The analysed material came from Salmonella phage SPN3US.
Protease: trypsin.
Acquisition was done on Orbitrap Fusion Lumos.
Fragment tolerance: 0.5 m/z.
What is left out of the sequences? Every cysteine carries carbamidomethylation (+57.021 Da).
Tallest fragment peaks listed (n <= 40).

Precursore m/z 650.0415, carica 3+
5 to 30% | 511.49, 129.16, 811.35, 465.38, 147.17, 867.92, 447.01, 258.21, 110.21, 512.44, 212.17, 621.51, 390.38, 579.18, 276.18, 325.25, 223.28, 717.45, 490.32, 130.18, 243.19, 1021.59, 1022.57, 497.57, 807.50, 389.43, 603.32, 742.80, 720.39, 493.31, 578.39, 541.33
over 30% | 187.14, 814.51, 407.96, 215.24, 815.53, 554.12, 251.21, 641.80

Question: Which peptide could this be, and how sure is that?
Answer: TILHIEKGEIPNLTLEK
Confidence in the match: 99%

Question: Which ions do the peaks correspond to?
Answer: a2 (187.14), y7 (814.51), y7++ (407.96), b2 (215.24), y7 isotope (815.53), b9++ (511.49), y1-H2O (129.16), y14++ (811.35), b4 (465.38), y1 (147.17), y15++ (867.92), b8++ (447.01), y2-H2O (258.21), Imm-H (110.21), y11++ (621.51), y2 (276.18), y6 (717.45), y4 (490.32), b9 (1021.59), y3 (389.43), y5 (603.32), y13++ (742.80), b5 (578.39), y14+++ (541.33)

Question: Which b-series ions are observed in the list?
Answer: b2, b4, b5, b8 and b9.